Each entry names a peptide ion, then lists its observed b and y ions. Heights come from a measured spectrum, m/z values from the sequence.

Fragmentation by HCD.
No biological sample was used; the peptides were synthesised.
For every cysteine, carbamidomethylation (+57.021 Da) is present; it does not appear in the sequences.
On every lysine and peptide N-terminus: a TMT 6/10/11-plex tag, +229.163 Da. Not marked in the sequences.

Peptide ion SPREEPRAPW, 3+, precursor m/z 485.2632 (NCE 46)
	peak 205.097 / 230 y1
	peak 285.682 / 270 b3^2
	peak 302.150 / 859 y2
	peak 317.202 / 999 b1
	peak 350.203 / 210 b4^2
	peak 373.187 / 80 y3
	peak 414.724 / 619 b5^2
	peak 463.251 / 180 b6^2
	peak 529.288 / 60 y4
	peak 569.294 / 120 y9^2
	peak 626.341 / 839 y5
	peak 755.383 / 90 y6
	peak 828.441 / 40 b5
	peak 884.426 / 180 y7
	peak 925.494 / 120 b6

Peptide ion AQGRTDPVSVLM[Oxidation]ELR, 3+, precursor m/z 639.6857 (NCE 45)
	peak 175.119 / 260 y1
	peak 288.203 / 290 y2
	peak 301.207 / 110 b1
	peak 321.698 / 130 b4^2
	peak 372.222 / 60 b5^2
	peak 417.246 / 40 y3
	peak 429.266 / 100 b2
	peak 429.735 / 999 b6^2
	peak 478.262 / 20 b7^2
	peak 486.287 / 100 b3
	peak 527.796 / 30 b8^2
	peak 571.312 / 150 b9^2
	peak 620.846 / 90 b10^2
	peak 642.388 / 10 b4
	peak 677.388 / 60 b11^2
	peak 858.463 / 50 b6
	peak 1054.584 / 10 b8
	peak 1059.587 / 10 y9
	peak 1141.616 / 20 b9

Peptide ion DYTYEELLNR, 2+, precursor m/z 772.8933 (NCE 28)
	peak 175.119 / 839 y1
	peak 289.162 / 140 y2
	peak 345.197 / 999 b1
	peak 402.246 / 120 y3
	peak 508.260 / 330 b2
	peak 515.330 / 859 y4
	peak 609.308 / 310 b3
	peak 644.373 / 480 y5
	peak 901.414 / 609 b5
	peak 936.479 / 200 y7
	peak 1030.457 / 949 b6
	peak 1037.526 / 330 y8
	peak 1143.541 / 549 b7
	peak 1200.589 / 569 y9
	peak 1256.625 / 340 b8
	peak 1370.668 / 330 b9

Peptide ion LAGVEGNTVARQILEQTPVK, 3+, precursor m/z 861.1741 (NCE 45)
	peak 286.702 / 20 y3^2
	peak 343.254 / 749 b1
	peak 376.276 / 999 y1
	peak 414.291 / 360 b2
	peak 471.313 / 579 b3
	peak 475.344 / 130 y2
	peak 570.381 / 480 b4
	peak 572.397 / 929 y3
	peak 649.375 / 90 b11^2
	peak 673.445 / 190 y4
	peak 699.424 / 410 b5
	peak 713.404 / 80 b12^2
	peak 756.445 / 230 b6
	peak 769.946 / 50 b13^2
	peak 801.503 / 60 y5
	peak 826.488 / 60 b14^2
	peak 870.488 / 320 b7
	peak 891.010 / 100 b15^2
	peak 930.546 / 80 y6
	peak 942.049 / 40 y15^2
	peak 955.039 / 70 b16^2
	peak 971.536 / 280 b8
	peak 1005.563 / 30 b17^2
	peak 1043.630 / 90 y7
	peak 1070.604 / 140 b9
	peak 1084.615 / 20 y18^2
	peak 1141.641 / 100 b10
	peak 1156.714 / 30 y8
	peak 1297.743 / 30 b11
	peak 1425.801 / 20 b12

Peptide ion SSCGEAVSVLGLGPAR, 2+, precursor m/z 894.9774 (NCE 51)
	peak 175.119 / 629 y1
	peak 246.156 / 30 y2
	peak 317.202 / 420 b1
	peak 343.209 / 100 y3
	peak 400.230 / 170 y4
	peak 404.234 / 230 b2
	peak 513.314 / 60 y5
	peak 564.265 / 280 b3
	peak 570.336 / 80 y6
	peak 621.286 / 320 b4
	peak 683.420 / 40 y7
	peak 750.329 / 999 b5
	peak 782.488 / 30 y8
	peak 821.366 / 609 b6
	peak 869.520 / 30 y9
	peak 920.435 / 190 b7
	peak 968.589 / 20 y10
	peak 1007.467 / 110 b8
	peak 1039.626 / 20 y11
	peak 1106.535 / 20 b9

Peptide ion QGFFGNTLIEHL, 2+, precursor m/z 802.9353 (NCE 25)
	peak 269.161 / 999 y2
	peak 398.203 / 500 y3
	peak 737.388 / 999 b11^2
	peak 1094.583 / 250 b8
	peak 1207.667 / 500 b9
	peak 1336.710 / 500 b10